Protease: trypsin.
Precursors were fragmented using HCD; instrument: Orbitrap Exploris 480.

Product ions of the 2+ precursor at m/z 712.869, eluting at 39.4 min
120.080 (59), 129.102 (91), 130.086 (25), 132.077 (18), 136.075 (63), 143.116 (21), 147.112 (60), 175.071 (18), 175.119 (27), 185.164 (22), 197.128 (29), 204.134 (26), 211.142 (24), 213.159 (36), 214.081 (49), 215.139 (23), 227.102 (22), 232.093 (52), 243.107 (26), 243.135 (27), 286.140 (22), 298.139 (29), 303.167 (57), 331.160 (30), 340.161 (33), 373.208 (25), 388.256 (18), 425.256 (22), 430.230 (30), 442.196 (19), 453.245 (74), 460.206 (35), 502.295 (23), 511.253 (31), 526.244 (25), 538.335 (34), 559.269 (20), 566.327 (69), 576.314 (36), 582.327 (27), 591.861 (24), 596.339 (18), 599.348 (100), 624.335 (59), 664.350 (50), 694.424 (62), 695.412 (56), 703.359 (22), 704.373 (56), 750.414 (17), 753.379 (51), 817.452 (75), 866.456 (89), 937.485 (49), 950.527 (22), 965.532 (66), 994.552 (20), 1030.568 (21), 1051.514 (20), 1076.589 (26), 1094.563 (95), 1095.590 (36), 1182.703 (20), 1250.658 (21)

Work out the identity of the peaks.
y9 1094.563, y1-H2O 129.102, y7 866.456, y8 965.532, y1 147.112, immonium F 120.080, y5 624.335, a4 303.167, b3 232.093, y6 753.379, b3-H2O 214.081, b5 460.206, b4 331.160, y1-NH3 130.086, internal GVE 286.140, y11 1250.658, b6 559.269, b5-H2O 442.196, b2 175.071

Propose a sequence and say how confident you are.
{"SSGVEVLETTQFK": "99%"}

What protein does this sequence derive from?
Trafficking protein particle complex subunit (trpp-4, Q20100), residues 136 to 148.

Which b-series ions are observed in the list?
b2, b3, b4, b5 and b6.